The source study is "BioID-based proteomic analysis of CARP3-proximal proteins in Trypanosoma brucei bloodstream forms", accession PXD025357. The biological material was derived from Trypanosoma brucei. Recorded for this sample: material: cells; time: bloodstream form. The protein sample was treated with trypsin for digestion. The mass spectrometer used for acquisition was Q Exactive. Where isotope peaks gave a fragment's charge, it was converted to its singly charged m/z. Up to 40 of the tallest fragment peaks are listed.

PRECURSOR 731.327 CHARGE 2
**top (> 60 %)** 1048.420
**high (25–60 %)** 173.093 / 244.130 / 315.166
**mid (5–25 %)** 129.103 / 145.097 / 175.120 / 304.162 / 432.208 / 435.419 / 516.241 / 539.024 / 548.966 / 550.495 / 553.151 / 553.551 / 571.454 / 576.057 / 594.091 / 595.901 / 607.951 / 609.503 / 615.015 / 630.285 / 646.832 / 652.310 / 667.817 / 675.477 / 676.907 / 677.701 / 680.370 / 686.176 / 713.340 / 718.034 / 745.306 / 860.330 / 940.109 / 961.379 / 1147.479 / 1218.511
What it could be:
* TAAAVSTDDNPDER (confident)
Formula: C57H92N18O27
Calculated monoisotopic mass: 1460.6379 Da
Intensity explained: 52%
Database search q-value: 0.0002
Protein match: Ubiquitin-like domain-containing protein (Tb10.389.1610, Q389D0)
Taxon: Trypanosoma brucei
Order not shown by the fragments: T1-A2, P11-D12
Ion assignments: {"145.097": "a2", "173.093": "b2", "175.120": "y1", "244.130": "b3", "304.162": "y2", "315.166": "b4", "516.241": "y4", "630.285": "y5", "745.306": "y6", "860.330": "y7", "961.379": "y8", "1048.420": "y9", "1147.479": "y10", "1218.511": "y11"}